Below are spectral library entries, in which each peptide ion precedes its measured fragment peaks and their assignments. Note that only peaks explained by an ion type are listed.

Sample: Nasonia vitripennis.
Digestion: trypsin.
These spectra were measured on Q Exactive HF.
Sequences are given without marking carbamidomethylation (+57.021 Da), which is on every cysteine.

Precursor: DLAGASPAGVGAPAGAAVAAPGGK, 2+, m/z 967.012
201.12	87 "a2"
216.10	69 "internal GAS"
226.12	92 "internal PAG"
228.13	100 "internal AGV"
229.12	128 "b2"
287.13	65 "internal AGAS"
300.16	89 "b3"
325.19	127 "internal PAGV"
340.20	62 "y4-H2O"
357.18	138 "b4"
358.21	969 "y4"
382.21	94 "internal PAGVG"
400.22	114 "a5"
412.22	74 "y5-NH3"
428.21	199 "b5"
429.25	256 "y5"
453.25	230 "internal PAGVGA"
487.25	81 "a6"
497.23	149 "b6-H2O"
500.28	284 "y6"
515.25	275 "b6"
599.35	113 "y7"
670.38	82 "y8"
709.89	365 "y18 2+"
740.36	90 "b9"
753.40	101 "y19 2+"
798.46	106 "y10"
821.42	115 "b10-H2O"
839.42	145 "b10"
949.48	148 "b12-H2O"
958.49	67 "precursor-NH3 2+"
1020.54	65 "y13-NH3"
1037.58	173 "y13"
1094.59	999 "y14"
1193.66	132 "y15"
1250.68	282 "y16"
1321.71	82 "y17"
1418.77	767 "y18"
1505.81	170 "y19"
Est. probability: 99%